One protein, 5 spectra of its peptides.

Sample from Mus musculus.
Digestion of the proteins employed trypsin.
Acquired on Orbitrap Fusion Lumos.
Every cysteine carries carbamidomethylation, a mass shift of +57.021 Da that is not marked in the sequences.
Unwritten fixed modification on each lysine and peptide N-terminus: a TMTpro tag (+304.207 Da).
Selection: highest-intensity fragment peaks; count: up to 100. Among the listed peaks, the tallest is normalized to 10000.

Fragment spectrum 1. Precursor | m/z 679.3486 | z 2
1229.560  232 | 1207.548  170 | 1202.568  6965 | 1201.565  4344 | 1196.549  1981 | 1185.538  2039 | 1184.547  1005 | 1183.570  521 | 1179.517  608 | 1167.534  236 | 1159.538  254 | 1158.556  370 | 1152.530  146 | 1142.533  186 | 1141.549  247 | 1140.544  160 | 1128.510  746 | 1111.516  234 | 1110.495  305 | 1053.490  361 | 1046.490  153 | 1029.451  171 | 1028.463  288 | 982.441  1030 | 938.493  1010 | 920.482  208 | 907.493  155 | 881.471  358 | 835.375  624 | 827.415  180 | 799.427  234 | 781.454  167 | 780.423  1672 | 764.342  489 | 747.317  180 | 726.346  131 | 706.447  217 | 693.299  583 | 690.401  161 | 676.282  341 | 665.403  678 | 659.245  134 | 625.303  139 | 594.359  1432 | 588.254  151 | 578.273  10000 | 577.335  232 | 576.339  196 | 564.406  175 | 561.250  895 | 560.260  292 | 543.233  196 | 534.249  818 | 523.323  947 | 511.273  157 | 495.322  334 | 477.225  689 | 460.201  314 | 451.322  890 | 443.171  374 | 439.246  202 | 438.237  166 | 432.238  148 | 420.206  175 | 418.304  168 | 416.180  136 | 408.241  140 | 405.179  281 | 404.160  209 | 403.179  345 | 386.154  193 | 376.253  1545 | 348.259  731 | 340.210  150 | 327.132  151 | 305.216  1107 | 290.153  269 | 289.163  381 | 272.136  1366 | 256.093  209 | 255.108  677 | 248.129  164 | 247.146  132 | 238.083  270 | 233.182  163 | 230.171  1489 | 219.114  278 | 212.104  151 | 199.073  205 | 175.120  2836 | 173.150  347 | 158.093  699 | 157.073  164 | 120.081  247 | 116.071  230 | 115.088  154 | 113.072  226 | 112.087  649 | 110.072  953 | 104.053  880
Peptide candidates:
* AFAADTGMNR (prob. 99%)
Explained peaks:
ion	m/z
immonium M	104.053
immonium R-NH3	112.087
immonium F	120.081
y(1)-NH3	158.093
y(1)	175.120
FA internal	219.114
y(2)-NH3	272.136
y(2)	289.163
FAA internal	290.153
intact tag	305.216
a(1)	348.259
b(1)	376.253
y(3)-NH3	403.179
TGMN internal	404.160
FAAD internal	405.179
y(3)	420.206
y(4)-NH3	460.201
y(4)	477.225
a(2)	495.322
b(2)	523.323
y(5)-H2O	560.260
y(5)-NH3	561.250
y(5)	578.273
b(3)	594.359
b(4)	665.403
y(6)-NH3	676.282
y(6)	693.299
y(7)-NH3	747.317
y(7)	764.342
b(5)	780.423
y(8)	835.375
b(6)	881.471
b(7)-H2O	920.482
b(7)	938.493
y(9)	982.441
b(9)	1183.570

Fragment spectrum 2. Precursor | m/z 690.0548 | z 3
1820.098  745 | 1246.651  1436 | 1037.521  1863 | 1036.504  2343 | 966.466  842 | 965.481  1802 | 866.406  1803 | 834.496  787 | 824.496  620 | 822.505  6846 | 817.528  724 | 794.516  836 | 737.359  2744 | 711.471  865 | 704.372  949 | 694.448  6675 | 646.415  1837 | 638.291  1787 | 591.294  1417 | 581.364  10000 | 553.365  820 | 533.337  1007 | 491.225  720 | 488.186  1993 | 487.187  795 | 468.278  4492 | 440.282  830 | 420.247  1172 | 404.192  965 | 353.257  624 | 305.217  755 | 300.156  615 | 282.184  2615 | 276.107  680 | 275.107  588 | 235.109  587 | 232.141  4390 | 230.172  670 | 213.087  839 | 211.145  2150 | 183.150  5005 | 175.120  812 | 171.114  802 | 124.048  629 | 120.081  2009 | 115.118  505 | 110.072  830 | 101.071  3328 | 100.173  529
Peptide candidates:
* YLLQPIAVEVFSGDGR (prob. 99%)
Explained peaks:
ion	m/z
immonium Q	101.071
immonium F	120.081
AV internal	171.114
y(1)	175.120
PI-CO internal	183.150
PI internal	211.145
y(2)	232.141
FS internal	235.109
PIA internal	282.184
AVE internal	300.156
intact tag	305.217
y(4)	404.192
a(1)	440.282
b(1)	468.278
y(5)	491.225
a(2)	553.365
b(2)	581.364
y(6)	638.291
b(3)	694.448
y(7)	737.359
a(4)	794.516
b(4)	822.505
y(8)	866.406
y(9)	965.481
y(10)	1036.504
y(12)	1246.651

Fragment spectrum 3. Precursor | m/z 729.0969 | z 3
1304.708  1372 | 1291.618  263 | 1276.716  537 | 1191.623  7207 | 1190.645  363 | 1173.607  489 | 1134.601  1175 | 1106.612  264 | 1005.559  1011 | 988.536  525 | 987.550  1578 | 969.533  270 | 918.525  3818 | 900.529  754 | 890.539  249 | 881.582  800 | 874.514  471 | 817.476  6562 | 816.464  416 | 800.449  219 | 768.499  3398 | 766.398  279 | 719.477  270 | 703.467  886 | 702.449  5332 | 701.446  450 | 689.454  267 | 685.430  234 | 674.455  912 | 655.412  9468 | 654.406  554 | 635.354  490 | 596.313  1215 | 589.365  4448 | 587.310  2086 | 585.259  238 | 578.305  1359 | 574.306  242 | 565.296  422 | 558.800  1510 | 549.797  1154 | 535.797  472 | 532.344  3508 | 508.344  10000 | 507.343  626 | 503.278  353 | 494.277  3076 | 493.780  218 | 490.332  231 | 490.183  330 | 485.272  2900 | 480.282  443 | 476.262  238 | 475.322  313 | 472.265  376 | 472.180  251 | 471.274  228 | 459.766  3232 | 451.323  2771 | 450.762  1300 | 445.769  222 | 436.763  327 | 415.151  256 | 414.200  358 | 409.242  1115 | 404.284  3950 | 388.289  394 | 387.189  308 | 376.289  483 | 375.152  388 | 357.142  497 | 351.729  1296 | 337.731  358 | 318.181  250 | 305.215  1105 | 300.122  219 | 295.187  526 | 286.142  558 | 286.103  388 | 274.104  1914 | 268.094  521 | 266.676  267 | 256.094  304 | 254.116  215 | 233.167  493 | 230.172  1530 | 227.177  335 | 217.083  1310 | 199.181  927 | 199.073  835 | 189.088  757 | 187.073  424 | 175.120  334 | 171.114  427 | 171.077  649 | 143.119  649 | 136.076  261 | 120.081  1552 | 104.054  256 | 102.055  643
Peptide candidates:
* VQGLDTSEGLLLFGK (prob. 99%)
Explained peaks:
ion	m/z
immonium E	102.055
immonium F	120.081
GL-CO internal	143.119
TS-H2O internal	171.077
GL internal	171.114
EG internal	187.073
TS internal	189.088
DT-H2O internal	199.073
LL-CO internal	199.181
DT internal	217.083
LL internal	227.177
SEG-H2O internal	256.094
SEG internal	274.104
GLD internal	286.142
intact tag	305.215
LFG internal	318.181
TSEG internal	375.152
a(1)	376.289
GLDT internal	387.189
b(1)	404.284
QGLD internal	414.200
y(1)	451.323
y(2)-H2O	490.332
y(2)	508.344
b(2)	532.344
b(3)	589.365
y(3)	655.412
a(4)	674.455
b(4)	702.449
y(4)	768.499
b(5)-NH3	800.449
b(5)	817.476
y(5)	881.582
b(6)	918.525
b(7)-H2O	987.550
b(7)-NH3	988.536
b(7)	1005.559
a(8)	1106.612
b(8)	1134.601
b(9)-H2O	1173.607
b(9)	1191.623
a(10)	1276.716
b(10)	1304.708

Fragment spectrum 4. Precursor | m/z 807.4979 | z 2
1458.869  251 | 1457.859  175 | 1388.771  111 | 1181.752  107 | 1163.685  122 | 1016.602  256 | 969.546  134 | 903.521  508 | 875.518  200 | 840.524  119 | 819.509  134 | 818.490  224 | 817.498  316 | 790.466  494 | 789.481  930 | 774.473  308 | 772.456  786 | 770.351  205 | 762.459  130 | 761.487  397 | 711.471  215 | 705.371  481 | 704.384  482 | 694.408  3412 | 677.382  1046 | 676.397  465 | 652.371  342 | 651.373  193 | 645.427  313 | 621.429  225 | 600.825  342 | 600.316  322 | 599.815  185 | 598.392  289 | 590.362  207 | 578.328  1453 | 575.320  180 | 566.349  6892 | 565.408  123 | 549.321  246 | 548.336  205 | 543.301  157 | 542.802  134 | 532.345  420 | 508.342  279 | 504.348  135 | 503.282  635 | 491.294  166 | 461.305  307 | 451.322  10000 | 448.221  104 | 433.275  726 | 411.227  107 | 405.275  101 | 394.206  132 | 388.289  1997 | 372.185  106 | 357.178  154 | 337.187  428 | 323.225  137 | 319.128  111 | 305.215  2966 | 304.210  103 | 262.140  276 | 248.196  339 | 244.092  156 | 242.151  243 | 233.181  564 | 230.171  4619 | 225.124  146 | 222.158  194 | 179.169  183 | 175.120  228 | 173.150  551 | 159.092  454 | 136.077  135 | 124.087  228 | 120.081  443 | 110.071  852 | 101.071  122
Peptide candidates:
* QVLEELFK (prob. 99%)
Explained peaks:
ion	m/z
immonium Q	101.071
immonium F	120.081
intact tag	305.215
a(1)	405.275
b(1)	433.275
y(1)	451.322
a(2)	504.348
b(2)	532.345
y(2)	598.392
b(3)	645.427
y(3)	711.471
b(4)	774.473
y(4)	840.524
a(5)	875.518
b(5)	903.521
y(5)	969.546
b(6)	1016.602
b(7)	1163.685

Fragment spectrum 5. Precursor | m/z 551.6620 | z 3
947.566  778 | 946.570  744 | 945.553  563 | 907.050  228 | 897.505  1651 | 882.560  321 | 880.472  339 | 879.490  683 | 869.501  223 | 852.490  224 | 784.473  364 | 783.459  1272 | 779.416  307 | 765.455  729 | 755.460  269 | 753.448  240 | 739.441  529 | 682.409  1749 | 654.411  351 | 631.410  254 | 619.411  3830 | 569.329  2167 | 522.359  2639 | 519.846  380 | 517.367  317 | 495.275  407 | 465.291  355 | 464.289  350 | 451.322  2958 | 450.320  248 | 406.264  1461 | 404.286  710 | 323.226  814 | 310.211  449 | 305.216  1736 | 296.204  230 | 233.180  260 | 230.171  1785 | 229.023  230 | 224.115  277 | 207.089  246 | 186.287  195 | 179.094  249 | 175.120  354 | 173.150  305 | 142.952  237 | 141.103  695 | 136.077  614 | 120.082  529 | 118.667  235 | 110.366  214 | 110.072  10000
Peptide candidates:
* TYLTNHPAK (prob. 99%)
Explained peaks:
ion	m/z
immonium H	110.072
immonium Y	136.077
intact tag	305.216
y(3)++	310.211
b(1)	406.264
y(1)	451.322
y(2)	522.359
b(2)	569.329
y(3)	619.411
a(3)	654.411
b(3)	682.409
y(4)-NH3	739.441
a(4)	755.460
b(4)-H2O	765.455
b(4)	783.459
b(5)-H2O	879.490
b(5)-NH3	880.472
b(5)	897.505

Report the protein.
WD repeat and FYVE domain-containing protein 3 (Wdfy3, Q6VNB8).